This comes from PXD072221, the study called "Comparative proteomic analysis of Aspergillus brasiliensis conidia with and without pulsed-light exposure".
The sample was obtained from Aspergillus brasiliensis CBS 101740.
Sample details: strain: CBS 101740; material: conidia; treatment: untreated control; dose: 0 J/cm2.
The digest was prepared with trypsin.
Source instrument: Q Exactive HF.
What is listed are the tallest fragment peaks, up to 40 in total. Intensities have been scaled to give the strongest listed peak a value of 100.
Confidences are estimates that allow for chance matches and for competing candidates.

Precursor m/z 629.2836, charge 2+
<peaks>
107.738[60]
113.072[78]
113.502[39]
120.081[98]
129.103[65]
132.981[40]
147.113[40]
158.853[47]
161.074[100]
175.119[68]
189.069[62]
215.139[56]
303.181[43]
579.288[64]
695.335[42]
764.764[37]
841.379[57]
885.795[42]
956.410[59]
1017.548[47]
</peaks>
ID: GMLDFDFEQR
Certainty: almost certain, 99%
Runners-up: none found
Elemental formula: C55H80N14O18S; Calculated monoisotopic mass: 1256.5496 Da; Precursor error: +2.4 ppm; Backbone bonds with an ion: 6 of 9; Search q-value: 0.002; Observed mass: 1256.553 Da; Residues the ladder does not order: G1-M2, F5-D6, F7-E8
Ions assigned: 175.119 is y1; 303.181 is y2; 579.288 is y4; 841.379 is y6; 956.410 is y7; 189.069 is b2; 161.074 is a2; 120.081 is immonium F